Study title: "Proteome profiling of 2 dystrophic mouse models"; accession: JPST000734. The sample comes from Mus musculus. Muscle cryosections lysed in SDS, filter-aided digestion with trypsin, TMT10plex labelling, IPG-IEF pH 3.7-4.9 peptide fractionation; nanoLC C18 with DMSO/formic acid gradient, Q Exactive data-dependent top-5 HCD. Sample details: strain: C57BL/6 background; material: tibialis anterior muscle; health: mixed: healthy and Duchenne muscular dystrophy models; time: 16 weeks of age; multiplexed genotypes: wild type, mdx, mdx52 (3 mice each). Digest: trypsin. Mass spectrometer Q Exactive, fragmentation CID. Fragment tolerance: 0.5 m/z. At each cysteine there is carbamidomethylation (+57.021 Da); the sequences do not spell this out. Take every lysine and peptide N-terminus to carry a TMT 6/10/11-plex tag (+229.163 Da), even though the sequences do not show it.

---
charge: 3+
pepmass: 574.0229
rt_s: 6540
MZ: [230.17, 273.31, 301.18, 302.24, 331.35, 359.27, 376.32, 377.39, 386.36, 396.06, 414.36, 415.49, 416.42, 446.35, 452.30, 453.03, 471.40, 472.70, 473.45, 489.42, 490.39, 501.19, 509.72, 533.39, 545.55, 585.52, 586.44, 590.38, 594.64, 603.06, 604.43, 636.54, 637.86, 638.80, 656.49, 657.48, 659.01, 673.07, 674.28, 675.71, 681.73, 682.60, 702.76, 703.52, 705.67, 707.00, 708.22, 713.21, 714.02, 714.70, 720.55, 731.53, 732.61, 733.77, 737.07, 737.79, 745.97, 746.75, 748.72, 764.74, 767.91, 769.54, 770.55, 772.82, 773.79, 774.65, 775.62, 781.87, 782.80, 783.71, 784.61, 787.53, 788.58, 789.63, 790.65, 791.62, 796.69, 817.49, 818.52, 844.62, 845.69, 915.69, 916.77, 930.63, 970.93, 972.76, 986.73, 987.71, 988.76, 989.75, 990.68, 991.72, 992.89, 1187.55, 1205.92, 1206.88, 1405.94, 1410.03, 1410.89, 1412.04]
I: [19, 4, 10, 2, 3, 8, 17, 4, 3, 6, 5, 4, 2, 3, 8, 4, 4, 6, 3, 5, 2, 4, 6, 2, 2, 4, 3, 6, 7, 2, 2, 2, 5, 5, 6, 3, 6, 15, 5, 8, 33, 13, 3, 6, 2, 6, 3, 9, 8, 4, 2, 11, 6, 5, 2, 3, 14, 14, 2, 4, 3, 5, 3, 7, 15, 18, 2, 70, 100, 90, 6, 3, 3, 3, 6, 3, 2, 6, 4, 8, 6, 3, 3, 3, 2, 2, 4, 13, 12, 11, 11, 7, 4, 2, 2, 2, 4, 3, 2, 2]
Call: ESSGLNLGKK
Match probability: 99%
Molecular formula: C67[13C]12H137N16[15N]3O22 | Monoisotopic mass: 1719.0499 Da | Cleavages seen: 9 of 9 | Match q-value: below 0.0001 | From protein: Myozenin-1 (Myoz1, Q9JK37) | Location: 28-37 | Neutral mass: 1719.047 Da | Stretches of unproven order: none
Fragment ions:
331.35,a1
376.32,y1
377.39,y1 isotope
446.35,b2
533.39,b3
590.38,b4
594.64,y7^2+
673.07,b9^2+
681.73,y9^2+
703.52,b5
790.65,y3
791.62,y3 isotope
817.49,b6
818.52,b6 isotope
930.63,b7
987.71,b8